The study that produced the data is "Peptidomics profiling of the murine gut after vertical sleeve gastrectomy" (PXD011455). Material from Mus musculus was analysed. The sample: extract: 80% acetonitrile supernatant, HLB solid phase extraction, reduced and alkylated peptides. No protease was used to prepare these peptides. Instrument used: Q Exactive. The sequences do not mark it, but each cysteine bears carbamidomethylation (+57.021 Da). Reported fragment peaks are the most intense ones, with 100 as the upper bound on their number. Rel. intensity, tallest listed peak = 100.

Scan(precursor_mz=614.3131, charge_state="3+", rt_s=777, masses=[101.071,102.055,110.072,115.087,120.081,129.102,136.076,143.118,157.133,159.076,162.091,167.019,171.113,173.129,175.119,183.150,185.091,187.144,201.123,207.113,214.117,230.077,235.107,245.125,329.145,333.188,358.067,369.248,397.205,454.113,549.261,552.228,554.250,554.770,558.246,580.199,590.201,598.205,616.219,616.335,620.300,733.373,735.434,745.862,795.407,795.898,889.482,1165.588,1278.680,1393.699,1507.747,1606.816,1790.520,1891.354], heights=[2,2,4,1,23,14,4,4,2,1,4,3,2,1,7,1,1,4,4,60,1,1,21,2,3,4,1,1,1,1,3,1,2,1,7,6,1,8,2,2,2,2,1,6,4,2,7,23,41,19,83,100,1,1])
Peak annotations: 1606.816 [y14], 1507.747 [y13], 207.113 [a2], 1278.680 [y11], 120.081 [F immonium], 1165.588 [y10], 235.107 [b2], 1393.699 [y12], 175.119 [y1], 889.482 [y8], 745.862 [b13-H2O++], 333.188 [y3], 549.261 [y5], 329.145 [internal VND], 620.300 [y6], 102.055 [E immonium], 245.125 [y2-NH3], 159.076 [internal AS], 214.117 [internal VN], 230.077 [internal ND], 554.770 [b9++]
Peptide: SFVNDIFERIASEASR
Chance of being right: 0.99
Elemental formula: C80H125N23O27
Calculated monoisotopic mass: 1839.9115 Da
Matched intensity: 81%
Backbone bonds with an ion: 11 of 15
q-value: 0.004
Measured neutral mass: 1839.917 Da